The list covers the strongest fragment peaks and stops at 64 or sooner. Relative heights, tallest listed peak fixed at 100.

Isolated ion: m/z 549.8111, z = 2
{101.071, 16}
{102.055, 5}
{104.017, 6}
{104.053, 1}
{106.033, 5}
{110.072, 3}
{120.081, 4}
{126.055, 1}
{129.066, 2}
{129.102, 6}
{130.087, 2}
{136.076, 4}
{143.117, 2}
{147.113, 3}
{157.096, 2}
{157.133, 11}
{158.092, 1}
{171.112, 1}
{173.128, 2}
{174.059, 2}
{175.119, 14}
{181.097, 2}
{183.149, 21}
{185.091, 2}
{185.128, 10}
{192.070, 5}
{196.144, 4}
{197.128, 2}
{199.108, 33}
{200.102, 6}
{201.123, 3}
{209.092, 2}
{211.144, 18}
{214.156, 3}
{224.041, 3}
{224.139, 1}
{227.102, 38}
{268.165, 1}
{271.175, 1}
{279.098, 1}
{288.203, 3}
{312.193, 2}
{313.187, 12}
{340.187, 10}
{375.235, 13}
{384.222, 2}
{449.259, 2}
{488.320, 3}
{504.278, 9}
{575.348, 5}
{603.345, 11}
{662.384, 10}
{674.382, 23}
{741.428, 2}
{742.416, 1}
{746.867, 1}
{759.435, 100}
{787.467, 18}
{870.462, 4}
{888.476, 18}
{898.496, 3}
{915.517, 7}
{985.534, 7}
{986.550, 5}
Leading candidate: LPEPSSISLR
Confidence in the match: 99%
Could also be: none
Mods: none | Formula: C48H83N13O16 | Theoretical neutral mass: 1097.6081 Da | Precursor mass error: -0.4 ppm | Matched intensity: 62% | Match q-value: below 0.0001 | Protein: Inositol 2-dehydrogenase/D-chiro-inositol 3-dehydrogenase (iolG, P26935)
What each peak is: 102.055 = imm(E); 157.096 = int. PS-CO; 158.092 = y(1)-NH3; 173.128 = int. SI-CO; 175.119 = y(1); 183.149 = a(2); 185.091 = int. PS; 199.108 = int. PE-CO; 201.123 = int. SI; 209.092 = int. PE-H2O; 211.144 = b(2); 227.102 = int. PE; 271.175 = y(2)-NH3; 288.203 = y(2); 312.193 = a(3); 340.187 = b(3); 375.235 = y(3); 488.320 = y(4); 575.348 = y(5); 662.384 = y(6); 741.428 = y(7)-H2O; 742.416 = y(7)-NH3; 759.435 = y(7); 870.462 = y(8)-H2O; 888.476 = y(8); 985.534 = y(9)

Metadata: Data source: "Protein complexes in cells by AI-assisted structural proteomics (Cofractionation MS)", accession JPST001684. This one is from Bacillus subtilis subsp. subtilis str. 168. Digested with trypsin. The experiment used Q Exactive as its mass spectrometer.